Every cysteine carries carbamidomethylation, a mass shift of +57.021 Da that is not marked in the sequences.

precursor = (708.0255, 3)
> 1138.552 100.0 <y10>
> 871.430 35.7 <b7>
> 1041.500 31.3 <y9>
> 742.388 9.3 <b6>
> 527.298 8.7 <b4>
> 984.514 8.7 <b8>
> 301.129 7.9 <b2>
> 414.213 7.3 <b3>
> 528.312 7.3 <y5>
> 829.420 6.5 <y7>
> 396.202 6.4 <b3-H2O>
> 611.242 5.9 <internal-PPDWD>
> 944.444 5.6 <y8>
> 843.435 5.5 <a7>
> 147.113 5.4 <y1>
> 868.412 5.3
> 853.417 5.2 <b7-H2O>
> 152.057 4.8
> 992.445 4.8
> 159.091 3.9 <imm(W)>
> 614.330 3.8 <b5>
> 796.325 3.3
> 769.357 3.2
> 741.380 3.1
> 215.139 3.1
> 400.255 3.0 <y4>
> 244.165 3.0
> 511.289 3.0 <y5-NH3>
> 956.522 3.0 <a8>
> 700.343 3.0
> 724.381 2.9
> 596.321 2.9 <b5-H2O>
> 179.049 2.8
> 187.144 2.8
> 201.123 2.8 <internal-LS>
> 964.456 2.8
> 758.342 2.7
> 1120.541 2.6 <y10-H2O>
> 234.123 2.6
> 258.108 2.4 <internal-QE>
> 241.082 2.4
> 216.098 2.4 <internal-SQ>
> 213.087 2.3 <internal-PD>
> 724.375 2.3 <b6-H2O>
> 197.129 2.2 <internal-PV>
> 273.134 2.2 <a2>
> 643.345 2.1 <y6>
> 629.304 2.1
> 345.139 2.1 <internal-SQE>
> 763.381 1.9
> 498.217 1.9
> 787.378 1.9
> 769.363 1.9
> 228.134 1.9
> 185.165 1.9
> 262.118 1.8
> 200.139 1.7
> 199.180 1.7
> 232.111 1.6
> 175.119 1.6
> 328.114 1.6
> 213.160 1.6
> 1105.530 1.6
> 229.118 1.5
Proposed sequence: HYLLSQEIPPDWDQGPVK - secure
PTMs: none; Molecular formula: C98H144N24O29; Explained intensity: 79%; Cleavages seen: 14 of 17; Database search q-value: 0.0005; Protein match: Protein disulfide-isomerase A2 (Pdia2, D3Z6P0); Protein positions: 377-394; Protein's organism: Mus musculus; Precursor neutral mass: 2121.055 Da

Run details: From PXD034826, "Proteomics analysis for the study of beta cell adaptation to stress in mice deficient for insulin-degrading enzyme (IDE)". The sample was sourced from Mus musculus. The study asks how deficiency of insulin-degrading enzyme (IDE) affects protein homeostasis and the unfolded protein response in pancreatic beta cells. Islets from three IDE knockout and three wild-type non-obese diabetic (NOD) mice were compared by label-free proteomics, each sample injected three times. Conditions of this sample: strain: NOD; material: pancreatic islets. The enzyme used for digestion was trypsin. The mass spectrometer was timsTOF. Peaks come from MaxQuant's processed lists, in which most multiply charged fragments are given as 1+.